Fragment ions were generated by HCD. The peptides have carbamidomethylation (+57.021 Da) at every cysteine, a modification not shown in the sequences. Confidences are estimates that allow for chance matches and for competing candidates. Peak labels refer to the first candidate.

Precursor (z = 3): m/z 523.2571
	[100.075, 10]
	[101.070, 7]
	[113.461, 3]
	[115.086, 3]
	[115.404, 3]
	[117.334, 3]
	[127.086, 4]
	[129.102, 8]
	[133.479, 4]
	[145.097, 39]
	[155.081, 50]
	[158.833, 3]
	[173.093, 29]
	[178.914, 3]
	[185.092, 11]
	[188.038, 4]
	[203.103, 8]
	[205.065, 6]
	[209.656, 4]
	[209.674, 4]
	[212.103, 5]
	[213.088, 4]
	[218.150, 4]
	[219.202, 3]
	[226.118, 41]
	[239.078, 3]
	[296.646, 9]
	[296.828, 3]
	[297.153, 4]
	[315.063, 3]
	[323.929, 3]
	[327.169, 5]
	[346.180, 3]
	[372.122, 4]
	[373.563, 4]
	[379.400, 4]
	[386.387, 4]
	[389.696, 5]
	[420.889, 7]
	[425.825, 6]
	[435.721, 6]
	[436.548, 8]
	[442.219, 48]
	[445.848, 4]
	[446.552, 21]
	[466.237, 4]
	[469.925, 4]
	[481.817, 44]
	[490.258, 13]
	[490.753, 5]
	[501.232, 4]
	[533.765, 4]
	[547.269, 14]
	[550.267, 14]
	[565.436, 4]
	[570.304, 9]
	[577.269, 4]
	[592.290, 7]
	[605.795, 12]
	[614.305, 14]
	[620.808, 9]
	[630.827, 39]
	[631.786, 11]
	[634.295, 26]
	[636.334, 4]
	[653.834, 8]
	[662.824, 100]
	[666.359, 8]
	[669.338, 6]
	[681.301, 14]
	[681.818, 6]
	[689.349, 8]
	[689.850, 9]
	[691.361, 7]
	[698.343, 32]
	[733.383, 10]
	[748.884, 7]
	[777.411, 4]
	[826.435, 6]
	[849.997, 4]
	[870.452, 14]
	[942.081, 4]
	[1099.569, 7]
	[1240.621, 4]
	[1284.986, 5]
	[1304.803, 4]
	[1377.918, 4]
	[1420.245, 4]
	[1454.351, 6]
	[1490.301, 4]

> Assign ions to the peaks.
y_4 (547.269), y_5 (634.295), y_7 2+ (435.721), y_9 2+ (550.267), y_10 2+ (614.305), y_11 2+ (662.824), y_11 3+ (442.219), b_2 (173.093), b_7 (698.343), y_5-CH4SO (570.304), y_10-NH3 2+ (605.795), y_11-CH4SO 2+ (630.827), y_12-H2O 2+ (689.349), b_2-H2O (155.081), b_3-H2O (226.118), a_2 (145.097), SP internal (185.092), PQT internal (327.169), imm(Q) (101.070), y_12-H2O 2+ isotope (689.850)

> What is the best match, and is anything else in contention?
ATAPQTQHVSPM[Oxidation]RQ
Conf.: 99%